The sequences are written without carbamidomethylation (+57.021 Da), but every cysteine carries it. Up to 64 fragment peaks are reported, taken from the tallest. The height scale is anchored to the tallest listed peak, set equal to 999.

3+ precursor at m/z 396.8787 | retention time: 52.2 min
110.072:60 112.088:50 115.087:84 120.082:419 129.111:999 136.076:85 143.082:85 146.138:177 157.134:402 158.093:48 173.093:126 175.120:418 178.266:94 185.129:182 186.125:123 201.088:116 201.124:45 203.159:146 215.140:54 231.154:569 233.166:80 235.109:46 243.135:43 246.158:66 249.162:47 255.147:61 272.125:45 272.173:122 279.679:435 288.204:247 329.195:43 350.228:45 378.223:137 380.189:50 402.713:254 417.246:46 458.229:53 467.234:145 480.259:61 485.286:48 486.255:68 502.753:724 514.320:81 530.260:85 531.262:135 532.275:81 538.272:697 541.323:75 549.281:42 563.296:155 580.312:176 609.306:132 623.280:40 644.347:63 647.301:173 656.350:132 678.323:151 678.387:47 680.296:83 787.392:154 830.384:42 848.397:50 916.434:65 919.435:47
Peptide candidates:
1. LAAEMDNLRR [99%]
Modifications: none
Elemental formula: C48H85N17O16S
Share of listed intensity explained: 39%
Cleavages seen: 6 of 9
Protein match: Protein GrpE (grpE, Q2KD99)
Stretches of unproven order: M5-D6, N7-R9
Annotation:
Imm-R-17 112.088
a(2) 157.134
y(1)-17 158.093
y(1) 175.120
b(2) 185.129
int(AAE) 272.125
y(4)^2+ 279.679
y(6)^2+ 402.713
y(7)-18^2+ 458.229
y(7)^2+ 467.234
y(8)^2+ 502.753
y(9)^2+ 538.272
y(4)-17 541.323
y(5)-17 656.350
y(6)-17 787.392
y(7)-17 916.434

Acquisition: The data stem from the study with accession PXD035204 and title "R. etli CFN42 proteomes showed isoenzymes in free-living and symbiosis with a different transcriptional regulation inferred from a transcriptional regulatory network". Taxon: Rhizobium etli CFN 42. Recorded for this sample: strain: CFN42; material: bacteroids from root nodules; setting: symbiosis with Phaseolus vulgaris; time: 18 days post-inoculation. Cleaved with trypsin. Acquisition details: instrument LTQ, fragmentation HCD.